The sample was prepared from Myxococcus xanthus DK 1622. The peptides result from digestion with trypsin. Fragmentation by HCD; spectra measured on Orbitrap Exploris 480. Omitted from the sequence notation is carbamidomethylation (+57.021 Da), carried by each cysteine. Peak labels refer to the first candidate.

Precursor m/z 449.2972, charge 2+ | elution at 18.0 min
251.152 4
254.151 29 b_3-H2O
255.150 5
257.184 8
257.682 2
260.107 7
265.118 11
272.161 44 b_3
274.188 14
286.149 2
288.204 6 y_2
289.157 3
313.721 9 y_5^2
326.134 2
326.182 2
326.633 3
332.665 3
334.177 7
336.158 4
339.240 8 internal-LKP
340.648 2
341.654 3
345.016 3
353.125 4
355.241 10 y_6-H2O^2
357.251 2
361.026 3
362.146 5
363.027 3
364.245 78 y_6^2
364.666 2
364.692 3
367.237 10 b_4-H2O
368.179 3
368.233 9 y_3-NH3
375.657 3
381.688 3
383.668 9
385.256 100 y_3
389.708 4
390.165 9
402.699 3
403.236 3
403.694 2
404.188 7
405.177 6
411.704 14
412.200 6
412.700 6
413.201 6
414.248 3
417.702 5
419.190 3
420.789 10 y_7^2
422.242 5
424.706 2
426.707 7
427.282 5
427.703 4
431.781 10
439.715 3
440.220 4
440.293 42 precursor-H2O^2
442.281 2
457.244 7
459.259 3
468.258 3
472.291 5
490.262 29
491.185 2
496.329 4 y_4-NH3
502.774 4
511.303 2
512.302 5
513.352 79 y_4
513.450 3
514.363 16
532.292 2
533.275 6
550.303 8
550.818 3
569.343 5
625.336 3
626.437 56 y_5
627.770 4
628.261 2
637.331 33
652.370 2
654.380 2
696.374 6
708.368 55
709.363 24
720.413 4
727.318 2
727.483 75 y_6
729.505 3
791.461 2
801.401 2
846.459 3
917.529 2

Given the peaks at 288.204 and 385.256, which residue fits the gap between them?
The interval measures 97.052 and matches proline (P), residue mass 97.053.

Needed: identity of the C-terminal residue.
Arginine, R.

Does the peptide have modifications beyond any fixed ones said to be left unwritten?
No reportable modification.

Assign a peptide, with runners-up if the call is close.
GLTLKPLR (99%)

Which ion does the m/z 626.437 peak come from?
That peak, m/z 626.437, is y_5: the last 5 residues (LKPLR), charge 1+.

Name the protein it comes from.
FeS assembly protein SufD (sufD, Q1DD58), residues 112 to 119.